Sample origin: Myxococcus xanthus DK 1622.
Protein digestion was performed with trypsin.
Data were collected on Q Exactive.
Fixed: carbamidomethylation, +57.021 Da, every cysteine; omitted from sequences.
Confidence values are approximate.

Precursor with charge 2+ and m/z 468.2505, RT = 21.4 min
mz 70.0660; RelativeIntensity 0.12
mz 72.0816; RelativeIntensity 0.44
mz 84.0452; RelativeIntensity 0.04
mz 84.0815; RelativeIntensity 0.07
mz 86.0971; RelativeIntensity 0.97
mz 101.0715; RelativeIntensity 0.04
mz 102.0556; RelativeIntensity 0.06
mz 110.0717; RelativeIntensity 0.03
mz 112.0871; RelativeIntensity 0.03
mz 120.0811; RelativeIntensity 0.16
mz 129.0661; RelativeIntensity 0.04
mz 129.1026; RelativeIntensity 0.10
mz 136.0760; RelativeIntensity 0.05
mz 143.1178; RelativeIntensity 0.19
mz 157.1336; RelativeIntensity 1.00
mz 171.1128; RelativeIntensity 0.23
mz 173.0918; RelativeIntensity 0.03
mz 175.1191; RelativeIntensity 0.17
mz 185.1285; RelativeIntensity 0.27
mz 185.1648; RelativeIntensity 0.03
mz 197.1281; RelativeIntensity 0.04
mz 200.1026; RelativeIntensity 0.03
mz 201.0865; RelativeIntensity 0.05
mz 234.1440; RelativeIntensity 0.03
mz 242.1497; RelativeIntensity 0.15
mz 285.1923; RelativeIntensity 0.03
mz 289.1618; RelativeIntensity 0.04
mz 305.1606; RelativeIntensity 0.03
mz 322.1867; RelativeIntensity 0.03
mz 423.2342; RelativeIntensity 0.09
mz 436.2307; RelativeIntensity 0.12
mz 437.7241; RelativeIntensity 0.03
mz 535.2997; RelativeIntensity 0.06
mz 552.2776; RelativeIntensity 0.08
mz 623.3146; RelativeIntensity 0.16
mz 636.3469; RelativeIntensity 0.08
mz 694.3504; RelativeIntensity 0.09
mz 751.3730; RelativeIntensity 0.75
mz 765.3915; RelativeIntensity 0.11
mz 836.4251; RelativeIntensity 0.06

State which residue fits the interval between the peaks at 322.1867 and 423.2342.
Gap of 101.0475 observed, consistent with residue mass 101.0477 for threonine (T).

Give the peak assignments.
y1 at 175.1191, y2 at 322.1867, y3 at 423.2342, y4 at 552.2776, y5 at 623.3146, y6 at 694.3504, y7 at 751.3730, b2 at 185.1285, b3 at 242.1497, y2-17 at 305.1606, a2 at 157.1336, int(GA-28) at 101.0715, int(GA) at 129.0661, int(AE-28) at 173.0918, int(GAA) at 200.1026, int(AE) at 201.0865, E-18 immonium at 84.0452, L/I immonium at 86.0971, E immonium at 102.0556, R-17 immonium at 112.0871, F immonium at 120.0811

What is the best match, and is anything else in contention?
ALGAAETFR
Reliability: confident
Looks chimeric with: VAETVFGGR/2 at m/z 468.25, with b2 at 171.1128, y3 at 289.1618, y4 at 436.2307, y5 at 535.2997, y6 at 636.3469, y7 at 765.3915, y8 at 836.4251